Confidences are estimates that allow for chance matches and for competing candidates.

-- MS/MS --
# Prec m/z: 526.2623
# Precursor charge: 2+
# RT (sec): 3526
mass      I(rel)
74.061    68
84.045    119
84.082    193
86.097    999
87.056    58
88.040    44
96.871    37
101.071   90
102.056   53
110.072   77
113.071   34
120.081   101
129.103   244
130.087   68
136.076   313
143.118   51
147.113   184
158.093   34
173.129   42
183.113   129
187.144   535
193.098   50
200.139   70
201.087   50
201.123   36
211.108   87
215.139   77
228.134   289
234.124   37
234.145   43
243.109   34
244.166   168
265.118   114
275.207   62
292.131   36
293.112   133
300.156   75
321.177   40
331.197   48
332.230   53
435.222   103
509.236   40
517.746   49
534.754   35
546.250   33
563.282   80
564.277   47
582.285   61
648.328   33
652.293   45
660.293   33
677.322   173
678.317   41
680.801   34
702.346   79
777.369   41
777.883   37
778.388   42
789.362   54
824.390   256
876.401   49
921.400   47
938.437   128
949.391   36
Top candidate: LNFNQNSSK
P(correct): 0.99
Modified residues: none
Error: +0.6 ppm
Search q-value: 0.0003
Measured neutral mass: 1050.510 Da
Order not fixed by the main ion series: none
Fragment matches:
147.113: y1
234.145: y2
321.177: y3
435.222: y4
563.282: y5
677.322: y6
824.390: y7
938.437: y8
228.134: b2
129.103: y1-H2O
130.087: y1-NH3
546.250: y5-NH3
660.293: y6-NH3
921.400: y8-NH3
211.108: b2-NH3
200.139: a2
517.746: p-NH3++
243.109: int(NQ)
84.045: Q-NH3 immonium
84.082: K-NH3 immonium
86.097: L/I immonium
87.056: N immonium
101.071: Q immonium
120.081: F immonium

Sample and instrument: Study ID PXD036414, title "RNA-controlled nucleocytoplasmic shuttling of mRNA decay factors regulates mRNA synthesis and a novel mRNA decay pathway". This one is from Saccharomyces cerevisiae. FLAG-tagged Xrn1 interactome affinity purified from yeast, separated by SDS-PAGE, in-gel trypsin digestion, LC-MS/MS on Q Exactive. The sample: treatment: anti-FLAG pull-down (bait Xrn1-FLAG); extract: SDS-PAGE in-gel tryptic digest. Peptides were produced with trypsin as the protease. For these measurements the instrument was Q Exactive and fragmentation was done by HCD.